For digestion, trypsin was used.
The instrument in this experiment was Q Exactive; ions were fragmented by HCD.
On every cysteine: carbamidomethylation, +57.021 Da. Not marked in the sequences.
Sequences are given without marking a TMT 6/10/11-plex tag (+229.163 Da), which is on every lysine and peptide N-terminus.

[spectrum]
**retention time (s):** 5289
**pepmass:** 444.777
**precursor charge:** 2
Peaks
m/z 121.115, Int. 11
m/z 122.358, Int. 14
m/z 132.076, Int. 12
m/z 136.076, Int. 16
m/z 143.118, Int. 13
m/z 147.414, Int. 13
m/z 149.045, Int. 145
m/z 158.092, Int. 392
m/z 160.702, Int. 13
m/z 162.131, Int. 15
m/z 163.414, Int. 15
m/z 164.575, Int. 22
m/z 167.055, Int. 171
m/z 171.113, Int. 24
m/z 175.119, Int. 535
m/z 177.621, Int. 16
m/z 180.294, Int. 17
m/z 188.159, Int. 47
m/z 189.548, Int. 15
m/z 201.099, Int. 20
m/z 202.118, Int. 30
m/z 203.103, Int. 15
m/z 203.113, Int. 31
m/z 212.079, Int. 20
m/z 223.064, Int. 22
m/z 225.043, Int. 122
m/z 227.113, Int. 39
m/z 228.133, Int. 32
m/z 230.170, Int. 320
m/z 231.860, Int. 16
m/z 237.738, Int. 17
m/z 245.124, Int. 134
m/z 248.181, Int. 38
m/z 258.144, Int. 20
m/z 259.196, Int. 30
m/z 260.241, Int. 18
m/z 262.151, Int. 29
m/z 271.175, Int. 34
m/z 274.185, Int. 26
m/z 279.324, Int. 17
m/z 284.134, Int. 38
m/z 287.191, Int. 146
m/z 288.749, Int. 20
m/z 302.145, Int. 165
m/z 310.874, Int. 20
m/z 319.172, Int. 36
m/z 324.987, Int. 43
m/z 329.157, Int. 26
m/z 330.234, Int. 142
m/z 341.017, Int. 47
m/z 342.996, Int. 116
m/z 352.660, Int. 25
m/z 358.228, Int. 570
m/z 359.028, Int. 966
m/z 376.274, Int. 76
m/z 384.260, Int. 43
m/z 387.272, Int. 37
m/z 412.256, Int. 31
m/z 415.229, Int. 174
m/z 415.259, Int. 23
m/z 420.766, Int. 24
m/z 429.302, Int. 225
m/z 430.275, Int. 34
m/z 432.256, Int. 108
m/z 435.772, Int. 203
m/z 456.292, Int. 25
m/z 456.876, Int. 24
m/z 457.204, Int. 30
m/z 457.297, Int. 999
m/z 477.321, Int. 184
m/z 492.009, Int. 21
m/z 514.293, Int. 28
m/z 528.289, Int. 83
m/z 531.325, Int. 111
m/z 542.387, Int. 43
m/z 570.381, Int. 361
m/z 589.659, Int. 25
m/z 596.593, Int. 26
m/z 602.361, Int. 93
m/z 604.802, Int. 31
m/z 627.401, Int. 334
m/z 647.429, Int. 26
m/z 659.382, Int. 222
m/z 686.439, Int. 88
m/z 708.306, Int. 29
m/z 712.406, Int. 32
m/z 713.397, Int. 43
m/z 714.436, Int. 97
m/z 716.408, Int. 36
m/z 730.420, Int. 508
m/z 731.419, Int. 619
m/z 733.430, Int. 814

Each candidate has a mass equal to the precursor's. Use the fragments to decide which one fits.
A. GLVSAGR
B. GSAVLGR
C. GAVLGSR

Choose C, GAVLGSR. Tally of matched b and y ions: 4 for A, 4 for B and 12 for C.

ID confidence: 99%
Explained peaks: 143.118 -> int(AV-CO); 158.092 -> y(1)-NH3; 171.113 -> int(AV); 175.119 -> y(1); 230.170 -> whole tag; 245.124 -> y(2)-NH3; 258.144 -> int(LGS); 259.196 -> a(1); 262.151 -> y(2); 287.191 -> b(1); 302.145 -> y(3)-NH3; 319.172 -> y(3); 330.234 -> a(2); 358.228 -> b(2); 415.229 -> y(4)-NH3; 429.302 -> a(3); 432.256 -> y(4); 435.772 -> p-H2O^2; 457.297 -> b(3); 514.293 -> y(5)-NH3; 531.325 -> y(5); 542.387 -> a(4); 570.381 -> b(4); 602.361 -> y(6); 627.401 -> b(5); 686.439 -> a(6); 714.436 -> b(6)